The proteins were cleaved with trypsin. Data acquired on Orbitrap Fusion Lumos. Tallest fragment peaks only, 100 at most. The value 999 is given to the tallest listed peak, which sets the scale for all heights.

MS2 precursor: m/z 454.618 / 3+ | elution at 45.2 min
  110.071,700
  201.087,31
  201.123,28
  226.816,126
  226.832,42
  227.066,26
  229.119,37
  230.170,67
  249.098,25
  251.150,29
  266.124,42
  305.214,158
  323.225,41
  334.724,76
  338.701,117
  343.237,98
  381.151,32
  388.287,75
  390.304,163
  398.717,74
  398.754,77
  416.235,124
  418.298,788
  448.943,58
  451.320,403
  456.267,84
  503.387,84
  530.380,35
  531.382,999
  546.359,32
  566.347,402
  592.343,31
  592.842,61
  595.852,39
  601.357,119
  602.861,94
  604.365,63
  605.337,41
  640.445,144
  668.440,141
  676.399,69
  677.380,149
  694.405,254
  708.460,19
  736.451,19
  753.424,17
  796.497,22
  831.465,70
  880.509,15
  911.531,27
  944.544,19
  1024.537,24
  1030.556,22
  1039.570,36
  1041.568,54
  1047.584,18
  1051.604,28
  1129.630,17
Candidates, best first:
  (+304.21)-LLHGADK(+304.21) (45%)
  (+304.21)-LLHGDAK(+304.21) (30%)
  anything else (25%)
Observed mass: 1360.832 Da
Marked peaks (first sequence):
* 451.320 = y1 +K(+304.21)
* 566.347 = y2 +D
* 694.405 = y4 +GA
* 831.465 = y5 +H
* 416.235 = y5^2
* 944.544 = y6 +L
* 418.298 = b1 +(+304.21)-L
* 531.382 = b2 +L
* 668.440 = b3 +H
* 334.724 = b3^2
* 796.497 = b5 +GA
* 398.754 = b5^2
* 911.531 = b6 +D
* 456.267 = b6^2
* 676.399 = y4-H2O
* 677.380 = y4-NH3
* 338.701 = y4-H2O^2
* 390.304 = a1
* 503.387 = a2
* 640.445 = a3
* 448.943 = precursor-NH3^3
* 251.150 = int LH
* 266.124 = int HGA
* 381.151 = int HGAD
* 110.071 = immonium H
* 305.214 = whole tag